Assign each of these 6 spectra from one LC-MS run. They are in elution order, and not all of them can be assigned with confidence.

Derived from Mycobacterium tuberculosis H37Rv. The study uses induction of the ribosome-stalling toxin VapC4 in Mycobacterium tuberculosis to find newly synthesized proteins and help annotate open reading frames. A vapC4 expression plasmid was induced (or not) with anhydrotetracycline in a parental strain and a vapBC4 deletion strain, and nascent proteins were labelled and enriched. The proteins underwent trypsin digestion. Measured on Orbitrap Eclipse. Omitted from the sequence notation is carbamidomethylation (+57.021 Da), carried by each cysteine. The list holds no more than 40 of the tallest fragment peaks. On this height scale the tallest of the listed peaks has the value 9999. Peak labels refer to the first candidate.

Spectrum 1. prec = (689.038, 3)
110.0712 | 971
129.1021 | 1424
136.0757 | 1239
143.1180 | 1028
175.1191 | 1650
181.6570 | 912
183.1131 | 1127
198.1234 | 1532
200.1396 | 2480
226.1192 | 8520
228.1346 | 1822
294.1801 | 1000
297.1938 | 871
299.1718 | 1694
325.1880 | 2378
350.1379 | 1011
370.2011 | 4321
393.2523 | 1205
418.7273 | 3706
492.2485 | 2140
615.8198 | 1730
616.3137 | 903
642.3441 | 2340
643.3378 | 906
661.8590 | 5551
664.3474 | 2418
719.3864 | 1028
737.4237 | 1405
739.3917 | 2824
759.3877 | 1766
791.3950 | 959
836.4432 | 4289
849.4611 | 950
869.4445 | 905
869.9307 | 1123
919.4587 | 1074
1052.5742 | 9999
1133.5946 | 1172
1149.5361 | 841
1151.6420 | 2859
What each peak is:
143.12	a2
175.12	y1
294.18	internal-PPV
370.20	y7++
393.25	internal-PPVV
418.73	y8++
492.25	internal-PPPAE
615.82	y12++
642.34	y6
664.35	y13++
737.42	b8
739.39	y7
836.44	y8
1133.59	y11
Proposed peptide: GISSPPVVPPPAEPPPAMPAR isolated at M+1 - fairly confident, 90%

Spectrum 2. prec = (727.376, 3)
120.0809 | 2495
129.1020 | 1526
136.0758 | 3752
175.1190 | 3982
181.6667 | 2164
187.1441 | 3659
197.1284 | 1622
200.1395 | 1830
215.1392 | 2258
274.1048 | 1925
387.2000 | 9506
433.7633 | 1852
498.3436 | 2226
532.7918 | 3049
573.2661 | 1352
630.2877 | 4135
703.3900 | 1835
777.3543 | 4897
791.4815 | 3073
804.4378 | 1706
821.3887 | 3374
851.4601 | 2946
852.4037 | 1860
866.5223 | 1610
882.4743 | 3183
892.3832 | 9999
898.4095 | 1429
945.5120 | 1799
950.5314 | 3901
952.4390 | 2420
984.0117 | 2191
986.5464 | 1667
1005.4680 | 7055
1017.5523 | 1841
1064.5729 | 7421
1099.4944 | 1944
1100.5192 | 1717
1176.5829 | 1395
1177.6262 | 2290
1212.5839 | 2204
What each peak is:
175.12	y1
703.39	y5
804.44	b9
945.51	y7
984.01	y18-H2O++
1176.58	y9
Proposed peptide: GHPLGATGLAQCAELTWQLR isolated at M+1 - leaning, 80%

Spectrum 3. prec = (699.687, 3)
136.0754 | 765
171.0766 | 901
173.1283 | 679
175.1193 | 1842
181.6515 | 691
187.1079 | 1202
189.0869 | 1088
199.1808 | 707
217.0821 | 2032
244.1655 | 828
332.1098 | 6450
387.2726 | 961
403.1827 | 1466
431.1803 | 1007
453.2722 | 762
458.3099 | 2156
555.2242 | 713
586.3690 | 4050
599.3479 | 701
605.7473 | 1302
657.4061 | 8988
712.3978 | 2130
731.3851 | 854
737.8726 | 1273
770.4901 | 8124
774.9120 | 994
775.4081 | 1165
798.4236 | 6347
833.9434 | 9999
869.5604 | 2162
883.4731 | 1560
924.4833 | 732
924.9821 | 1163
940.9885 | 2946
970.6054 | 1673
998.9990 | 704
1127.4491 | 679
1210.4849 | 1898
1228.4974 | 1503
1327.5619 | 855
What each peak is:
175.12	y1
189.09	a2
217.08	b2
332.11	b3
387.27	y3
403.18	a4
431.18	b4
458.31	y4
586.37	y5
657.41	y6
770.49	y7
798.42	y16++
833.94	y17++
869.56	y8
883.47	y18++
940.99	y19++
970.61	y9
1127.45	b12
1210.48	b13-H2O
1228.50	b13
1327.56	b14
Proposed peptide: TDDVAGDGTTTATVLAQALVR with a sodium ion in place of a proton (+21.982 Da); the site is not settled - fairly confident, 90%

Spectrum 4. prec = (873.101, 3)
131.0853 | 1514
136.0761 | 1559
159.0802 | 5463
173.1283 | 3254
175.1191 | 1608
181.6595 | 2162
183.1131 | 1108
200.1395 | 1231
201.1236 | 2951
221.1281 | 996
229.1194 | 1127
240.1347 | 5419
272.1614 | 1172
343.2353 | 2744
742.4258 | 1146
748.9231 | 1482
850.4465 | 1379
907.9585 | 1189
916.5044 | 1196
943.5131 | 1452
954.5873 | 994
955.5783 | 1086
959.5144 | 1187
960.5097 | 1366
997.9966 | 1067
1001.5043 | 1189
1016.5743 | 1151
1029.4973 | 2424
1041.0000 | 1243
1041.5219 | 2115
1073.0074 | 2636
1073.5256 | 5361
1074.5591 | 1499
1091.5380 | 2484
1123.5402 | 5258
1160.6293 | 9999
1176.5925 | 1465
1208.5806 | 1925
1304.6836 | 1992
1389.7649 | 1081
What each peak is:
136.08	immonium Y
173.13	a2
175.12	y1
183.11	b2-H2O
201.12	b2
240.13	b3-H2O
272.16	internal-TGL
850.45	y14++
907.96	y15++
916.50	y8
1029.50	y18++
1073.01	y19++
1091.54	y20-CH4SO++
1123.54	y20++
1160.63	y10
1176.59	y22-CH4SO++
1208.58	y22++
1389.76	y12
Proposed peptide: VTGLTSGADDYM(ox)TKPFSLEELVAR isolated at M+1 - fairly confident, 90%

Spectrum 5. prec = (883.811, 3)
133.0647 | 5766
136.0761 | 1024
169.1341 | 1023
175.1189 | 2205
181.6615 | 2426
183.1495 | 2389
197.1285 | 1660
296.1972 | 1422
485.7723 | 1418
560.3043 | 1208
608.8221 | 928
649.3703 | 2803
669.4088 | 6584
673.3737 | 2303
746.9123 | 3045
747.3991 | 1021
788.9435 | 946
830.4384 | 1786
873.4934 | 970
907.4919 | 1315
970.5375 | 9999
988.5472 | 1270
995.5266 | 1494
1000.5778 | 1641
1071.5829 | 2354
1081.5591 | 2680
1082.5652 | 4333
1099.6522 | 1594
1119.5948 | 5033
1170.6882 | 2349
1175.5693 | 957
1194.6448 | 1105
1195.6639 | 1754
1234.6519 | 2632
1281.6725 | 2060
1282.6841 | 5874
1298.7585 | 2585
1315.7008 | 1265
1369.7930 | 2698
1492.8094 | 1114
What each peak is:
136.08	immonium Y
175.12	y1
296.20	internal-PVV
485.77	y9++
560.30	b10++
608.82	b11++
649.37	b6
673.37	y6
873.49	y8
970.54	y9
988.55	b9
1071.58	y10
1081.56	b20++
1119.59	b10
1234.65	y11
1315.70	b12
Proposed peptide: VLADHLPELMPVVYTPTVGEAIQR isolated at M+1 - confident, 99%

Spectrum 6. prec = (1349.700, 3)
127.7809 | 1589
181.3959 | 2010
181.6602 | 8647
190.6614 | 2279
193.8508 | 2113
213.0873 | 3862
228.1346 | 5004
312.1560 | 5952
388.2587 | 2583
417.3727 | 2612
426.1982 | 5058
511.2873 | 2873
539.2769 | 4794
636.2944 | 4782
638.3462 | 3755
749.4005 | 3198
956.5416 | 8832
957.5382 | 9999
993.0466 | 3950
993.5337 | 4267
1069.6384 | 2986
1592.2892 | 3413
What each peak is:
213.09	internal-PD
228.13	b2
312.16	internal-PDV
388.26	y3
539.28	b5
636.29	b6-NH3
749.40	b7-NH3
956.54	y9
957.54	y18++
993.05	y19++
1069.64	y10
Proposed peptide: LNPDVNLVDTLNGGEYTVFAPTNAAFDKLPAATIDQLK isolated at M+1 - tentative, 55%